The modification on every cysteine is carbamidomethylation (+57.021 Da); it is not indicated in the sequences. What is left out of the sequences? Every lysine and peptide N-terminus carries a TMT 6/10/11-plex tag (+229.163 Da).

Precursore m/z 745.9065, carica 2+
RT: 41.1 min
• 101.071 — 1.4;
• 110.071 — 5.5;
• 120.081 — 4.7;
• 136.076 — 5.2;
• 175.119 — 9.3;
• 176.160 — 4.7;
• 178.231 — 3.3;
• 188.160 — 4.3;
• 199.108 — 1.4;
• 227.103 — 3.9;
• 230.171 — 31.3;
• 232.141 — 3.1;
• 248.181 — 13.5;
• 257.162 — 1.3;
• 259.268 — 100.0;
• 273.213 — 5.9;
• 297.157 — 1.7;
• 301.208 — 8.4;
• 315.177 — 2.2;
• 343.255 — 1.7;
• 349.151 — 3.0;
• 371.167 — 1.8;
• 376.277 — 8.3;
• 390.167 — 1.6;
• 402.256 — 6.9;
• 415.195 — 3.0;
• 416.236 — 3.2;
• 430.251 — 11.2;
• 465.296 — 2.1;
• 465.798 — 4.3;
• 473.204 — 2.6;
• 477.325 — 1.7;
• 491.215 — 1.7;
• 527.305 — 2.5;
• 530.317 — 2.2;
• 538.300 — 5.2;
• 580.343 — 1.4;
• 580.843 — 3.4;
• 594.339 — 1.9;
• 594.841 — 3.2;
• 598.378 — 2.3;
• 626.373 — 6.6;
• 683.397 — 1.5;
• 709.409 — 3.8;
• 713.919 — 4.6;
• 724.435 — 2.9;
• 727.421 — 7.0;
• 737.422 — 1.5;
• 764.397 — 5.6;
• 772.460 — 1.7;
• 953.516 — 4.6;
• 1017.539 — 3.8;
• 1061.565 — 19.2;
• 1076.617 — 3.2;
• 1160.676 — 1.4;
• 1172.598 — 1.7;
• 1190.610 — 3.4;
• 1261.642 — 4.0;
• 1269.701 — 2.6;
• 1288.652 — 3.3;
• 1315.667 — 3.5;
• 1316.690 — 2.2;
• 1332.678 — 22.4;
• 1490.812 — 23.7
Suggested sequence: AEPVTPEYTVR
Match confidence: 0.99
Alternative assignments: none
Formula: C64[13C]4H108N15[15N]O21
Theoretical neutral mass: 1489.7979 Da
Precursor error: +0.3 ppm
Intensity explained: 41%
Protein: Ribosome protection protein VmlR (vmlR, P39115)
Organism: Bacillus subtilis
Residues the ladder does not order: P6-E7, Y8-V10
Annotation: Imm-Y at 136.08, y1 at 175.12, whole tag at 230.17, y2-NH3 at 257.16, a1 at 273.21, b1 at 301.21, internal-PEY at 390.17, a2 at 402.26, b2 at 430.25, internal-TPEY at 491.22, b3 at 527.31, y4 at 538.30, a4 at 598.38, b4 at 626.37, b5-H2O at 709.41, b5 at 727.42, y6 at 764.40, b7 at 953.52, y9 at 1061.57, y10-H2O at 1172.60, y10 at 1190.61, b10 at 1316.69, p at 1490.81

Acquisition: The specimen is from Bacillus subtilis PY79. Experimental condition: strain: PY79; material: mature spores; extract: high pH reversed-phase peptide fraction; fraction: 2. Enzyme: trypsin. Tandem mass spectra were obtained on Orbitrap Fusion.